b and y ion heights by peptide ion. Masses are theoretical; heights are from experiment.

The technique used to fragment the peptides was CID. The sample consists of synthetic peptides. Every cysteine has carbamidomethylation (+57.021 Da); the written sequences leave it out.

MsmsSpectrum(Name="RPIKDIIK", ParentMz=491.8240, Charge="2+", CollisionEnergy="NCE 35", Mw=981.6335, mzs=[723.451, 373.281, 610.367, 260.197, 362.229, 418.771, 836.535, 365.247, 147.113, 826.540, 254.161, 367.245, 248.174, 488.308, 729.487, 616.403], intensities=[100, 84, 79, 76, 15, 11, 7, 5, 4, 3, 2, 2, 2, 1, 1, 1], ion=["b6", "y3", "b5", "y2", "b6++", "b7++", "b7", "y6++", "y1", "y7", "b2", "b3", "b4++", "y4", "y6", "y5"])

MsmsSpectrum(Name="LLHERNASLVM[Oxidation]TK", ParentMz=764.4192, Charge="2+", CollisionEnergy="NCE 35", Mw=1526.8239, mzs=[1133.643, 1035.562, 1034.574, 651.335, 691.366, 567.325, 640.843, 395.196, 1280.678, 494.264, 834.458, 518.284, 694.380, 921.490, 493.277, 461.249, 607.348, 649.378, 707.877, 248.160, 879.460, 364.234, 1164.604, 440.234, 1381.726, 1301.663, 227.175, 383.212, 347.694, 382.214], intensities=[100, 55, 53, 51, 34, 33, 32, 31, 27, 26, 23, 22, 20, 20, 15, 15, 14, 13, 12, 11, 10, 9, 8, 4, 4, 2, 1, 1, 1, 1], ion=["b10", "y9", "b9", "y11++", "b12++", "b10++", "b11++", "y3", "b11", "y4", "b7", "y9++", "y6", "b8", "b4", "b8++", "y5", "b5", "y12++", "y2", "y8", "b3", "y10", "y8++", "b12", "y11", "b2", "y7++", "y6++", "b6++"])

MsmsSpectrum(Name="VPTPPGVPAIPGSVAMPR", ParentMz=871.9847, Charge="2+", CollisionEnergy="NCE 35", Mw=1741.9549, mzs=[723.400, 1095.598, 814.424, 648.372, 773.924, 1348.741, 929.545, 1445.793, 822.451, 1251.688, 1546.841, 549.303, 1194.666, 674.874, 927.508, 998.545, 816.461, 1471.798, 548.303, 474.249, 717.371, 272.172, 298.176, 573.318, 1340.757, 403.212, 1269.720, 395.229, 745.424, 1170.652, 492.282, 660.350, 1083.620, 1026.598, 626.348, 464.258, 597.837, 1568.850, 1643.894], intensities=[100, 49, 15, 12, 7, 6, 5, 3, 3, 2, 2, 2, 2, 2, 1, 1, 1, 1, 1, 1, 1, 1, 1, 1, 1, 1, 1, 1, 1, 1, 1, 1, 1, 1, 1, 1, 1, 1, 1], ion=["y15++", "y11", "y8", "b7", "y16++", "y14", "b10", "y15", "y17++", "y13", "y16", "b6", "y12", "y14++", "y9", "y10", "b9", "b16", "y11++", "y4", "y7", "y2", "b3", "y5", "b15", "y3", "b14", "b4", "b8", "b13", "b5", "y6", "b12", "b11", "y13++", "y9++", "y12++", "b17", "y17"])